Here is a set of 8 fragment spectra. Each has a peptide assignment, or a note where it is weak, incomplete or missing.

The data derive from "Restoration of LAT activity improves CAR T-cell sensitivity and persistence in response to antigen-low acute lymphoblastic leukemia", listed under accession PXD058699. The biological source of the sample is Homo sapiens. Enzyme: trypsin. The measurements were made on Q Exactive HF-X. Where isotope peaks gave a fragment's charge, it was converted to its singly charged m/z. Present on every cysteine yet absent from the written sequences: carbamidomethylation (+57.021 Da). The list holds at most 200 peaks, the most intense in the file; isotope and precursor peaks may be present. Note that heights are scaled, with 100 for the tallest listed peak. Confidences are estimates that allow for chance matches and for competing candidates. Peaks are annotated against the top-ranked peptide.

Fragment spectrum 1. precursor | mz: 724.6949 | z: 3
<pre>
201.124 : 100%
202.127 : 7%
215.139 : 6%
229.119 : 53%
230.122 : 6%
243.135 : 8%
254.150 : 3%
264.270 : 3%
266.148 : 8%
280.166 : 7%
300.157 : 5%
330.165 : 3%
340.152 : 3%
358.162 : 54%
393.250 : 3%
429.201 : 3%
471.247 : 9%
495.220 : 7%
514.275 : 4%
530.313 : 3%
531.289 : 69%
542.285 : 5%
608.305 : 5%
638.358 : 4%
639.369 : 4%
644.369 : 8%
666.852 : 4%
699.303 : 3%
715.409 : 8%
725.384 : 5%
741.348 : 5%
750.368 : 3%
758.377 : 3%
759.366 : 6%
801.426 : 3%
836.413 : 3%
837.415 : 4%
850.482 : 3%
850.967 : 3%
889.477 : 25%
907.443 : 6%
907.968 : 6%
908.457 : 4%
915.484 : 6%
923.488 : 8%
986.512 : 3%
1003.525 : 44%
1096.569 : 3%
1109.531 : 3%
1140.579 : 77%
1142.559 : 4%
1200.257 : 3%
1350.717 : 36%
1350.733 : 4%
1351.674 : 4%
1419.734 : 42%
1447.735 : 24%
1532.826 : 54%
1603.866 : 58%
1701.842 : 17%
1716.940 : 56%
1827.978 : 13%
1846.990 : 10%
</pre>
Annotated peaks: 201.12 = a2, 202.13 = a2 M+1, 215.14 = LE-CO internal, 229.12 = b2, 230.12 = b2 M+1, 243.14 = LE internal, 266.15 = y5++, 300.16 = PTT internal, 330.17 = a3, 340.15 = b3-H2O, 358.16 = b3, 471.25 = b4, 531.29 = y5, 542.29 = b5, 644.37 = y6, 666.85 = y13-H2O++, 715.41 = y7, 759.37 = y14++, 889.48 = y9, 907.97 = y17++, 923.49 = y18-H3PO4++, 1003.53 = y10, 1140.58 = y11, 1350.72 = y13, 1419.73 = y14-H3PO4, 1532.83 = y15-H3PO4, 1603.87 = y16-H3PO4, 1701.84 = y16, 1716.94 = y17-H3PO4
Peptide: DLELALS(ph)PIHNSSALPTTGR, 99%
Precursor error: +0.2 ppm
Intensity explained: 82%
Bonds covered: 12 of 19
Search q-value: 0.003
Stretches of unproven order: D1-L2, P8-I9, P16-R20

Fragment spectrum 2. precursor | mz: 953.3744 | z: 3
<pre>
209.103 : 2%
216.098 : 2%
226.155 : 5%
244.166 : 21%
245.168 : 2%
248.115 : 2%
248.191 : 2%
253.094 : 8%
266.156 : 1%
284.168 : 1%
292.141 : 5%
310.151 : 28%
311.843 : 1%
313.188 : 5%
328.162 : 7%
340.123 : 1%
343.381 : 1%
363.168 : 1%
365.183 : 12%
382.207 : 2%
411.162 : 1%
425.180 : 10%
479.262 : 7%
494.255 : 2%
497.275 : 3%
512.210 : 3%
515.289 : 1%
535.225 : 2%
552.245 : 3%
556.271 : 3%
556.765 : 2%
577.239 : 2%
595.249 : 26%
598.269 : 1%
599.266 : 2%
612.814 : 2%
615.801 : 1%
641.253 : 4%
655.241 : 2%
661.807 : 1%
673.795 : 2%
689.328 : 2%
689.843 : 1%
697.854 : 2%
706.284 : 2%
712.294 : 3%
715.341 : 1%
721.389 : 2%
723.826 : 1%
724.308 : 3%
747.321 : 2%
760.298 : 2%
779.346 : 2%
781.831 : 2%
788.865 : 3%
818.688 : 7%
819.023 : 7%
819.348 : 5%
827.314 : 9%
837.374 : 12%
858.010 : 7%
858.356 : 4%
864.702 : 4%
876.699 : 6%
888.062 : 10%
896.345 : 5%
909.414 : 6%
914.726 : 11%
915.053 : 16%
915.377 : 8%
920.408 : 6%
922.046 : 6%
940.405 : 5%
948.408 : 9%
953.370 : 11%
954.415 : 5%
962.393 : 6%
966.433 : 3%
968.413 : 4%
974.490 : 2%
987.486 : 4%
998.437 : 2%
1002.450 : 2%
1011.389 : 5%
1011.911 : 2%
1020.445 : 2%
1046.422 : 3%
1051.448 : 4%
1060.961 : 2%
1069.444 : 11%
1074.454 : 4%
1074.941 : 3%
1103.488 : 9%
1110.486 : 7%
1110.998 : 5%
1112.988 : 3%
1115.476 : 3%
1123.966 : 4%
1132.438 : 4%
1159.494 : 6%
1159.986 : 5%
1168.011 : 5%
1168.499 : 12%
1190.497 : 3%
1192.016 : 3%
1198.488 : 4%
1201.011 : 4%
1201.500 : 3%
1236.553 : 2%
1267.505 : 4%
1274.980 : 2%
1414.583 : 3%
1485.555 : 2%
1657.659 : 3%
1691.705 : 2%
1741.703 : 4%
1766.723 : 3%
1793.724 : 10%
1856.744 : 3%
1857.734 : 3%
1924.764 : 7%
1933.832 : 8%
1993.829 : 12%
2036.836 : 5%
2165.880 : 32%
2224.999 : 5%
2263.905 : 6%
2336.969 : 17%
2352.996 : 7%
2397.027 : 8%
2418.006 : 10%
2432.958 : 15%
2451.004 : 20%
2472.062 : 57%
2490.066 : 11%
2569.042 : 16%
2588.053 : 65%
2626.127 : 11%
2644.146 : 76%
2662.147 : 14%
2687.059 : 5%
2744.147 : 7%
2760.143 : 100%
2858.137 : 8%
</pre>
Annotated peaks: none
Peptide: no peptide assigned

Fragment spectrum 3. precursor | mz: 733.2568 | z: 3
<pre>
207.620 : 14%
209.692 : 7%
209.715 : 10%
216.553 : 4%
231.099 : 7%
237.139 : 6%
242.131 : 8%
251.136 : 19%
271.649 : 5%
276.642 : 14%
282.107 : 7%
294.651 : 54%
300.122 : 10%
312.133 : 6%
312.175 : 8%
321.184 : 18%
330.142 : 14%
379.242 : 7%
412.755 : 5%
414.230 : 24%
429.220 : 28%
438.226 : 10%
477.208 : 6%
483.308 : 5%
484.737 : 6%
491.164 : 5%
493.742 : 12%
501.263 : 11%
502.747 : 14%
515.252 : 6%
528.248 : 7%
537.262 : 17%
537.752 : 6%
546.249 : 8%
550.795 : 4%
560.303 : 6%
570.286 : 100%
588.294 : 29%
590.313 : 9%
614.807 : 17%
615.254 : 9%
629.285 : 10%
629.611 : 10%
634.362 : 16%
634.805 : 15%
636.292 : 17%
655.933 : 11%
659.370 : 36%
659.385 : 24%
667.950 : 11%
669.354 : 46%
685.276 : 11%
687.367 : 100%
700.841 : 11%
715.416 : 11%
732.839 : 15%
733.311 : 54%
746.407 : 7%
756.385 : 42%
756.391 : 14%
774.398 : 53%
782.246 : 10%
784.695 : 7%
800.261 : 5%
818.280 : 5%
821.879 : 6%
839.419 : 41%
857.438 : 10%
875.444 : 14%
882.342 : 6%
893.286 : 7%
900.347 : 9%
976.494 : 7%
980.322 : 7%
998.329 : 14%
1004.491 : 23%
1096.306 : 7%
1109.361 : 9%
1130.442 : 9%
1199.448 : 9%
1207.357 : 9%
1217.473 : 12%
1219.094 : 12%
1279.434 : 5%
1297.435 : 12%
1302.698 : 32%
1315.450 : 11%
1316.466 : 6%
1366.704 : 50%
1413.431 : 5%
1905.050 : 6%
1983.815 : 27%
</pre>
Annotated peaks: none
Peptide: unknown

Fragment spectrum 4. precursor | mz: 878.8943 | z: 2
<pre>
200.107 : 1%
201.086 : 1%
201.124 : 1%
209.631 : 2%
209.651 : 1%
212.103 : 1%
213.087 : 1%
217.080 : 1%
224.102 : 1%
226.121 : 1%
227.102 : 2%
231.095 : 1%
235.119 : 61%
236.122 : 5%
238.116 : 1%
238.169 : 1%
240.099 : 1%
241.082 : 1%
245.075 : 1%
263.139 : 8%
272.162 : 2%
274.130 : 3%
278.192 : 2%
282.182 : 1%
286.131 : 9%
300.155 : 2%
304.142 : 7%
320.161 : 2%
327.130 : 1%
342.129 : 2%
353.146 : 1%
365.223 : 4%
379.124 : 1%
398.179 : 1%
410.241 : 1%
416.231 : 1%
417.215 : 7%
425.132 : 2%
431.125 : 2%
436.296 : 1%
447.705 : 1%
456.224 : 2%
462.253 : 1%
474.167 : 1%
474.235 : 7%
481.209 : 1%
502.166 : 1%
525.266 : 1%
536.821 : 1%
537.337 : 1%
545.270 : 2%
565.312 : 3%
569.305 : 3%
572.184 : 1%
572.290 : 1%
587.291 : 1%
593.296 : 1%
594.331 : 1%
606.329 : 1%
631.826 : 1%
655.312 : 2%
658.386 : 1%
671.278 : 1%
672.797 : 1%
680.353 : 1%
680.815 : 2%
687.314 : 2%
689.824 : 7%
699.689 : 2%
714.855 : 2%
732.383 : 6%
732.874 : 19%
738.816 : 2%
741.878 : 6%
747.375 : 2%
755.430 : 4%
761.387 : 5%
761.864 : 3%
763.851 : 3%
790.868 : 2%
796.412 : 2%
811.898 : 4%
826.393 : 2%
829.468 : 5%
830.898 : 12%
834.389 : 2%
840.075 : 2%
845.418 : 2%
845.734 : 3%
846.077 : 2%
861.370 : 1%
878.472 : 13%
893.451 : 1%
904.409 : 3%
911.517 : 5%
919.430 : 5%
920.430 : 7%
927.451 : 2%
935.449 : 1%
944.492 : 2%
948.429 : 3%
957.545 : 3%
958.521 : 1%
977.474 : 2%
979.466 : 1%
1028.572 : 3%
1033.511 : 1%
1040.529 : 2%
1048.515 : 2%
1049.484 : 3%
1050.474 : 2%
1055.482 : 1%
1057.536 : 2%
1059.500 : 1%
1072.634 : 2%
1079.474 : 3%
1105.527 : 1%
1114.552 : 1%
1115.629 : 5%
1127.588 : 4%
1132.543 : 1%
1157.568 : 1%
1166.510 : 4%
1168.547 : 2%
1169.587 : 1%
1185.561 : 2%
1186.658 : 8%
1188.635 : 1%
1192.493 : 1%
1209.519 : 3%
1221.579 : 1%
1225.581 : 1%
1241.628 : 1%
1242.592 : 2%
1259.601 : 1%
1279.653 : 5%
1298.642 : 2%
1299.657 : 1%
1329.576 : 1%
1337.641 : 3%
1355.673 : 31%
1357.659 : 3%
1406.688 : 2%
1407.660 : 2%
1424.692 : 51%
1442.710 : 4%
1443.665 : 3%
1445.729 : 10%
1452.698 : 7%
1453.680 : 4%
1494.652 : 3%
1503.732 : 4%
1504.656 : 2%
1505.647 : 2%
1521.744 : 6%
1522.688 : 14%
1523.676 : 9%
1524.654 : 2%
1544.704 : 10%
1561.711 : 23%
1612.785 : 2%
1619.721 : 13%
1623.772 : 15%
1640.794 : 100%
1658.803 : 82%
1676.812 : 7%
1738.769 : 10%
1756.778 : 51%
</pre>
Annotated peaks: none
Peptide: unassigned

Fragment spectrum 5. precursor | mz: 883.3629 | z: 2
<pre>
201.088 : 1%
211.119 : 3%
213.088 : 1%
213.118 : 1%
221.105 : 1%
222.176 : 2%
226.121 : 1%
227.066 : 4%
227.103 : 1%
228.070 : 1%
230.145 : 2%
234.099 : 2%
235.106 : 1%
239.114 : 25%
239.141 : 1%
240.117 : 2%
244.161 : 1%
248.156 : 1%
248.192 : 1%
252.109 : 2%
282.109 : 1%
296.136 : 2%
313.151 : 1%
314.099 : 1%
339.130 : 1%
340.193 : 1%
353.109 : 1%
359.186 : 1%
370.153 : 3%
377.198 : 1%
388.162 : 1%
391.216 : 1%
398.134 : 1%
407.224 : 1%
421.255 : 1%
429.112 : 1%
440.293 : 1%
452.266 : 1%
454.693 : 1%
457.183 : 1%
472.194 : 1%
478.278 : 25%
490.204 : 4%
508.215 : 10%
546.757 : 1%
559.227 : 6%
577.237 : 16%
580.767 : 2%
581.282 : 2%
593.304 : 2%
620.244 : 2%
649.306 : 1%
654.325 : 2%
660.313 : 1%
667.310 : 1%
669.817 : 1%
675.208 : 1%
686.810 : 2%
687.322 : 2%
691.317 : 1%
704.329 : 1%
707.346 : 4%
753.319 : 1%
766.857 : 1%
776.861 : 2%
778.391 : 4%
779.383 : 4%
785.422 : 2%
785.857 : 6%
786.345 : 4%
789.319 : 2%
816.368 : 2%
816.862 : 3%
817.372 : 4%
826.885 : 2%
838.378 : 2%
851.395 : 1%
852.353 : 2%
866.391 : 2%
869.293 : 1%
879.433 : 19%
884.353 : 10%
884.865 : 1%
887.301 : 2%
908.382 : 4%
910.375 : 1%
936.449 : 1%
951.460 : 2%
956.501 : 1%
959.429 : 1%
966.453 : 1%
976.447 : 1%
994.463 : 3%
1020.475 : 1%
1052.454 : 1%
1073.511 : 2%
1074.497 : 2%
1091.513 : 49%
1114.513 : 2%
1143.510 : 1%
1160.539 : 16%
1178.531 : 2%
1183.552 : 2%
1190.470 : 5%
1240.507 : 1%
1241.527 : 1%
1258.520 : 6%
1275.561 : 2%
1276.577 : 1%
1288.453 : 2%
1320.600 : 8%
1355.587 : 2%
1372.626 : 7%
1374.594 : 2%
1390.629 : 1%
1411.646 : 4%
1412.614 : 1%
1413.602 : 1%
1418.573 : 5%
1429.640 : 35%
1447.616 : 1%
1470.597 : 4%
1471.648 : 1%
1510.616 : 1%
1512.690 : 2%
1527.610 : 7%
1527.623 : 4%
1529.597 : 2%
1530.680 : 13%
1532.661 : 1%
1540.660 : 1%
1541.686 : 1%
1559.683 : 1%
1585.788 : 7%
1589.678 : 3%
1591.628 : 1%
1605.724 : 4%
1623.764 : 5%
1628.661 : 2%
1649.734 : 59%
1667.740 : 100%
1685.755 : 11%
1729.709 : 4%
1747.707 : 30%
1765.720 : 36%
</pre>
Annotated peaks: none
Peptide: no peptide assigned

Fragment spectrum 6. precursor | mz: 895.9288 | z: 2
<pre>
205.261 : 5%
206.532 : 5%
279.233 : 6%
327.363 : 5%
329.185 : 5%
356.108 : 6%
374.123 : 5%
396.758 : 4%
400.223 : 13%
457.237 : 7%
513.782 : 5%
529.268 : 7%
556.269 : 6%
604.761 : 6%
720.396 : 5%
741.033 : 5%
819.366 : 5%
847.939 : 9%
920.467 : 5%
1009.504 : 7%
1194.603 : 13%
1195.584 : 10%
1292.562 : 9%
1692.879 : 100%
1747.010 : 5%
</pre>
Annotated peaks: none
Peptide: no peptide assigned

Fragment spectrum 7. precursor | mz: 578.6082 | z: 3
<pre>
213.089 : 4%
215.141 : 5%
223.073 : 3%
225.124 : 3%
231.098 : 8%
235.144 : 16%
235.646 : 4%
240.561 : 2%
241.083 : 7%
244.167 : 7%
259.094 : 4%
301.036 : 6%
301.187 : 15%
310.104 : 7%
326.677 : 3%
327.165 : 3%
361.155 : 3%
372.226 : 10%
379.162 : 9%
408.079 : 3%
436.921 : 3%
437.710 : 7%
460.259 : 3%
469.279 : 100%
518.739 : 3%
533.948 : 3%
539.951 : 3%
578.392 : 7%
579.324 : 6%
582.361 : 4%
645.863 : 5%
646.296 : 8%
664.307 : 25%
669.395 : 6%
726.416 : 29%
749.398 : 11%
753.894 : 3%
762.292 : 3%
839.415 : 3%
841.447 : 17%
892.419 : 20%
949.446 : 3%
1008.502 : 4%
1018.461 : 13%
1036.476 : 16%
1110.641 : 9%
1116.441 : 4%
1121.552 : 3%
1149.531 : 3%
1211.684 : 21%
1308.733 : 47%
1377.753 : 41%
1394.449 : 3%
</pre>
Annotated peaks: 225.12 = b2-NH3, 244.17 = y2, 301.19 = y3, 1018.46 = b9-H2O, 1036.48 = b9
Peptide: LQTLANS(ph)LDPNGEGPK, 30%; LQT(ph)LANSLDPNGEGPK, 5%
The doubt is over which residue is modified.

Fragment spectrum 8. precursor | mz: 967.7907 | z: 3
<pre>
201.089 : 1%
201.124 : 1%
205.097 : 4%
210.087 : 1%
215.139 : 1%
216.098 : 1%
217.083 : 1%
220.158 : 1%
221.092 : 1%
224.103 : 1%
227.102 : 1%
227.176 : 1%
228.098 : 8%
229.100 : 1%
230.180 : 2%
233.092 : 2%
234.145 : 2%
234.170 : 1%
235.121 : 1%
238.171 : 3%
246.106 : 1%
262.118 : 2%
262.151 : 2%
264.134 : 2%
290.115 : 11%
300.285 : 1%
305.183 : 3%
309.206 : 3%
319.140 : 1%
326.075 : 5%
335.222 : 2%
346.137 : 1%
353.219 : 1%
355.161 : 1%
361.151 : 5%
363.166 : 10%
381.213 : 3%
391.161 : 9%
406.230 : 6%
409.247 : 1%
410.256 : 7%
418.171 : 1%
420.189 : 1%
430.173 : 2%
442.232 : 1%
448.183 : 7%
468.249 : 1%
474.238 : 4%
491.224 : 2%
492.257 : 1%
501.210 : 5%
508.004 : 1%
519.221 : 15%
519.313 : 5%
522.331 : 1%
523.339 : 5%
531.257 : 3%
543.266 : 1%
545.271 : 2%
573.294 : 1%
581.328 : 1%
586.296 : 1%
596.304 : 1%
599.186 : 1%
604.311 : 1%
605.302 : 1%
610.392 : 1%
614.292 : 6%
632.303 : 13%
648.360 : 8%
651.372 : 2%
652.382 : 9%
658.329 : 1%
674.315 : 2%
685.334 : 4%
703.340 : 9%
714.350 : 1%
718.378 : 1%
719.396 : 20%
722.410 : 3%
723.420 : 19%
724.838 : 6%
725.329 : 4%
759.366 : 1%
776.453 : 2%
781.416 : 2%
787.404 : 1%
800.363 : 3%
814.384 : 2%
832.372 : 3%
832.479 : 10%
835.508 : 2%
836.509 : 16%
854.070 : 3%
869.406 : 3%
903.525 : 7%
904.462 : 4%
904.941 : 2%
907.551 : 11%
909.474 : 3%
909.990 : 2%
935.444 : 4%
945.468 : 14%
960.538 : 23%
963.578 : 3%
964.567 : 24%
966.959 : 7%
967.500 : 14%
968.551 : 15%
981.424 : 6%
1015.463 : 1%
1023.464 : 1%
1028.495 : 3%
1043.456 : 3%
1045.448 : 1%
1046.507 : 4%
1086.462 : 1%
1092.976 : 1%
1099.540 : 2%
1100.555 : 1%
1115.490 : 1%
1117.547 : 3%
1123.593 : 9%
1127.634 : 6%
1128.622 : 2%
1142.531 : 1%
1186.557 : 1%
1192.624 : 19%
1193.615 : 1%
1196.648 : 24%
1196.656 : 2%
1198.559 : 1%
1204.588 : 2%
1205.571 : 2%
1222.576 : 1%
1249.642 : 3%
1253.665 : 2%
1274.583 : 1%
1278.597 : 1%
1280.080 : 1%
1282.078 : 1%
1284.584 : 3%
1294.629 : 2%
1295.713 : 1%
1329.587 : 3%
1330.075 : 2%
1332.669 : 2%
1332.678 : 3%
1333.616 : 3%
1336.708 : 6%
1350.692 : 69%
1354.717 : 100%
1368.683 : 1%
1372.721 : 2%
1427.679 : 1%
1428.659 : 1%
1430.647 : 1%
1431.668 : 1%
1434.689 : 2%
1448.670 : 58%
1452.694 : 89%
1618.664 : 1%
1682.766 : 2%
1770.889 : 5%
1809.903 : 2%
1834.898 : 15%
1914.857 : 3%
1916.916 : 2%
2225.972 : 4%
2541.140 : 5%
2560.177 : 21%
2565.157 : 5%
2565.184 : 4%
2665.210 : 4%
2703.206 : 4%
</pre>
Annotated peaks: none
Peptide: unknown